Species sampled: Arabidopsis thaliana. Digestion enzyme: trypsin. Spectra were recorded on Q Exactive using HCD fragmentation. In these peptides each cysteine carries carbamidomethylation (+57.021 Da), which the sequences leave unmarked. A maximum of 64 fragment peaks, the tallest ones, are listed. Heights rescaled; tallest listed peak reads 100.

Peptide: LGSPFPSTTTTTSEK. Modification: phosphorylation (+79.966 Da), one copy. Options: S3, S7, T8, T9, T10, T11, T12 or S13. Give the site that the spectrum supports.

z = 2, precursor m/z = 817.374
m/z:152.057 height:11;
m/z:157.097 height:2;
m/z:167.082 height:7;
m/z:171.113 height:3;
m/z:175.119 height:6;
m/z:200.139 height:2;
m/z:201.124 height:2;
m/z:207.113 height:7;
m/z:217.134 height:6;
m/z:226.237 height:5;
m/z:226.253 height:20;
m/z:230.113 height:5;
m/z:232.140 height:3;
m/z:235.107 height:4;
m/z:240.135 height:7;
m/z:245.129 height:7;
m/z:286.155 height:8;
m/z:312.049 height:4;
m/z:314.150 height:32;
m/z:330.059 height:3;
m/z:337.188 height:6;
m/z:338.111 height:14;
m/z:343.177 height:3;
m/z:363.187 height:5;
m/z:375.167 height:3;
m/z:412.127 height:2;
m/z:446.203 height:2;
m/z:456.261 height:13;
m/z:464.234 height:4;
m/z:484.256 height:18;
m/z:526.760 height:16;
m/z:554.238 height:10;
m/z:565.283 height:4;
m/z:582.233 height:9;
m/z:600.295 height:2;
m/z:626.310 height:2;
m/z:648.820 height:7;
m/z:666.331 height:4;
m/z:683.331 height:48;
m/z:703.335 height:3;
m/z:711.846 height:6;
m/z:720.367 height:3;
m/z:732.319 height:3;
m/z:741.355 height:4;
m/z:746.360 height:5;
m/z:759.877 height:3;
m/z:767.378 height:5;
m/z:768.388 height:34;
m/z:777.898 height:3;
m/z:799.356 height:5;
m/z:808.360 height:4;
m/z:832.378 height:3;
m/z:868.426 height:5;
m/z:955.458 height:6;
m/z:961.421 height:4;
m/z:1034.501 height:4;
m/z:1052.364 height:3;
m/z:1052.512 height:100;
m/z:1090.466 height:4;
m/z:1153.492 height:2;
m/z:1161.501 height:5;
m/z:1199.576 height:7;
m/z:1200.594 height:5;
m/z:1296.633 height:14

Modification site S3, peptide LGS[Phospho]PFPSTTTTTSEK. Agreement with y10^2 at 526.760, y10 at 1052.512 and y12 at 1296.633 is found for S3 but not for S7. A fit to y10^2 at 526.760, y10 at 1052.512 and y12 at 1296.633 is obtained with S3 and not with T8. A modification at S3 accounts for y10^2 at 526.760, y10 at 1052.512 and y12 at 1296.633, whereas one at T9 does not.

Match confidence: firm, 99%
Matched peaks: 171.11 -> b2; 217.13 -> int(PF-CO); 240.14 -> b3-H3PO4; 245.13 -> int(PF); 337.19 -> b4-H3PO4; 338.11 -> b3; 363.19 -> y3; 412.13 -> int(S[Phospho]PF); 464.23 -> y4; 484.26 -> b5-H3PO4; 526.76 -> y10^2; 554.24 -> a5; 565.28 -> y5; 582.23 -> b5; 600.30 -> y11^2; 648.82 -> y12^2; 666.33 -> y6; 683.33 -> y13-H3PO4^2; 711.85 -> y14-H3PO4^2; 732.32 -> y13^2; 767.38 -> y7; 768.39 -> prec-H3PO4^2; 808.36 -> prec-H2O^2; 868.43 -> y8; 955.46 -> y9; 1034.50 -> y10-H2O; 1052.51 -> y10; 1199.58 -> y11; 1296.63 -> y12